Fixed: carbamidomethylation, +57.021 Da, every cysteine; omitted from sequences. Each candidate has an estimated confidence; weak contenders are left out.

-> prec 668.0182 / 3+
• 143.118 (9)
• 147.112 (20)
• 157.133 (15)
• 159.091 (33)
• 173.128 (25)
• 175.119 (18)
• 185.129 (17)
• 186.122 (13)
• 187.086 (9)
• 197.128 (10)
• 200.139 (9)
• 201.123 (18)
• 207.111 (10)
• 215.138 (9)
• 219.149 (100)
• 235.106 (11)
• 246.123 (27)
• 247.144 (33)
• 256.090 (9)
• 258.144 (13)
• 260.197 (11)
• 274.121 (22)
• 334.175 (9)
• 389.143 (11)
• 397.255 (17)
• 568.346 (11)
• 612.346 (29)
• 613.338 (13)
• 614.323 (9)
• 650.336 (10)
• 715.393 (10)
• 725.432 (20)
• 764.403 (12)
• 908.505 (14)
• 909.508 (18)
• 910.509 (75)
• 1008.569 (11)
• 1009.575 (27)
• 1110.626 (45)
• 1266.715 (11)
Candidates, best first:
- VFSWDTGVTVGQLSQHLK (confidence 99%)
Modifications: none
Chemical formula: C91H140N24O27
Monoisotopic mass: 2001.0320 Da
Mass error: +0.4 ppm
Protein match: Guanine nucleotide-binding protein subunit beta-like protein (PTTT1_LOCUS50579, A0A8J9XCL5)
Residues: 177-194
Order not shown by the fragments: V1-F2, W4-T6, G7-V8, G11-Q12, S14-Q15
Marked peaks: 147.112 y1, 159.091 W immonium, 173.128 int VT-CO, 201.123 int VT, 207.111 int FS-CO, 219.149 a2, 235.106 int FS, 246.123 int SW-CO, 247.144 b2, 258.144 int TGV, 260.197 y2, 274.121 int SW, 334.175 b3, 389.143 int SWD, 397.255 y3, 612.346 y5, 725.432 y6, 910.509 y8, 1009.575 y9, 1110.626 y10, 1266.715 y12

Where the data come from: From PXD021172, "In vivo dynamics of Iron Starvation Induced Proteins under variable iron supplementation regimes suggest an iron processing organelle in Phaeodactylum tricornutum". The sample is from Phaeodactylum tricornutum. The sample: material: cells. Protein cleavage by trypsin. Mass spectrometer used: Q Exactive Plus.